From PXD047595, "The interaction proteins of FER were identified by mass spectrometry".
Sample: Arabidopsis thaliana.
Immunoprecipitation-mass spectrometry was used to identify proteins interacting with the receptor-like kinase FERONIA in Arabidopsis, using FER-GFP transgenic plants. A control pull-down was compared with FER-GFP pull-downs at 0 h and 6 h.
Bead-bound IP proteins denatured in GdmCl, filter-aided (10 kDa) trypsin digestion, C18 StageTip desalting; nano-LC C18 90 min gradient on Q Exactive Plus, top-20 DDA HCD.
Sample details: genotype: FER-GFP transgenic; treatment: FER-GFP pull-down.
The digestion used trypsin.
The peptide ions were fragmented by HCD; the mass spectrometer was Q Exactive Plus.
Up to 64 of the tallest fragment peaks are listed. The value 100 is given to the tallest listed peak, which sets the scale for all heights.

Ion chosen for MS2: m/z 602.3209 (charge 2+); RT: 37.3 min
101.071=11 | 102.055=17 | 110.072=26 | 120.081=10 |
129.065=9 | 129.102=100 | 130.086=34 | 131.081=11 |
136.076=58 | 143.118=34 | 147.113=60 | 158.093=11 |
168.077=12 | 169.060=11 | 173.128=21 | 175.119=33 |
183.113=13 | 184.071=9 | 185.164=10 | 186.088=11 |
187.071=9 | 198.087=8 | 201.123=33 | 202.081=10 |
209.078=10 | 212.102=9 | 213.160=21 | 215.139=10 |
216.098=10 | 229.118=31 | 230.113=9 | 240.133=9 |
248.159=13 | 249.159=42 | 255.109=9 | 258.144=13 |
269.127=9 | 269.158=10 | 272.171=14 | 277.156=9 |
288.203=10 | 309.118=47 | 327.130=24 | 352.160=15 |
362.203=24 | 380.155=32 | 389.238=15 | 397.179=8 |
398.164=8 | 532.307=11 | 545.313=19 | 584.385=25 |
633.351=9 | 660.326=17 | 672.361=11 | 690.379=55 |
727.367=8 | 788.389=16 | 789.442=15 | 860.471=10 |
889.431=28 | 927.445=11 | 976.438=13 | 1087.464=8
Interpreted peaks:
147.113 → y1
248.159 → y2
362.203 → y3
532.307 → y5
633.351 → y6
690.379 → y7
789.442 → y8
860.471 → y9
186.088 → b2
129.102 → y1-H2O
130.086 → y1-NH3
672.361 → y7-H2O
168.077 → b2-H2O
169.060 → b2-NH3
327.130 → b4-NH3
397.179 → b5-H2O
398.164 → b5-NH3
101.071 → a1
158.093 → a2
198.087 → int GGT-H2O
212.102 → int GTA-H2O
216.098 → int GGT
230.113 → int GTA
240.133 → int VGT-H2O
258.144 → int VGT
Sequence: QGGTAVGTGLNTK (firm, 99%)
Modifications: none
Error: +1.4 ppm
Matched intensity: 40%
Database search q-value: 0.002
Precursor neutral mass: 1202.627 Da
Peptide ends: one end was not made by the enzyme
Residues the ladder does not order: Q1-G2, G3-T4, G9-L10